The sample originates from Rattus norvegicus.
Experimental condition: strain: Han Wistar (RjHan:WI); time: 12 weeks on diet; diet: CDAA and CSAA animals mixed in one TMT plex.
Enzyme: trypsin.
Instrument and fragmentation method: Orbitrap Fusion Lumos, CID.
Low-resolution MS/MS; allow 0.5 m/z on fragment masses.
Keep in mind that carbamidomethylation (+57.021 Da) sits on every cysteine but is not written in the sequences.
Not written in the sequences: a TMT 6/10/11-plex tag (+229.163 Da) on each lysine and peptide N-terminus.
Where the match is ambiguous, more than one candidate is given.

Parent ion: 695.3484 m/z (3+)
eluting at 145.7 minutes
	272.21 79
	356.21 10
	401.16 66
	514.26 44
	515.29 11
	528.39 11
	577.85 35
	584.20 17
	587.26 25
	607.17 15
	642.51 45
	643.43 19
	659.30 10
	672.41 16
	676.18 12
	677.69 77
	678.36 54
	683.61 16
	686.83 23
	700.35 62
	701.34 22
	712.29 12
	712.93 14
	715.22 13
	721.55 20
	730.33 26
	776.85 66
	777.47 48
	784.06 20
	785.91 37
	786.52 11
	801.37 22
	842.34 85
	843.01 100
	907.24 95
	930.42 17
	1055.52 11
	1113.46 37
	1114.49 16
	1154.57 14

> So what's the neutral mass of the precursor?
In daltons, 2083.023, from (m/z − 1.00728) × 3.

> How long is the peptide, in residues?
The peptide is 16 residues long.

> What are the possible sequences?
ENNIPEEVEASELEPR
Conf.: 99%
Competing matches: none

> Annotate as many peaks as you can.
y2 at 272.21 | y3 at 401.16 | y4 at 514.26 | b7++ at 528.39 | b8++ at 577.85 | b3 at 587.26 | b9++ at 642.51 | b10++ at 677.69 | b4 at 700.35 | b4 iso1 at 701.34 | y6-H2O or b11-H2O++ at 712.29 | b11++ at 721.55 | y6 at 730.33 | b12-H2O++ at 776.85 | b12++ at 785.91 | y7 at 801.37 | b13++ at 842.34 | b14++ at 907.24 | y8 at 930.42 | b7 at 1055.52 | b8 at 1154.57

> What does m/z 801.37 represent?
m/z 801.37 is labelled y7, which refers to the last 7 residues (ASELEPR), charge 1+.

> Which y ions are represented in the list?
y2, y3, y4, y6, y7 and y8.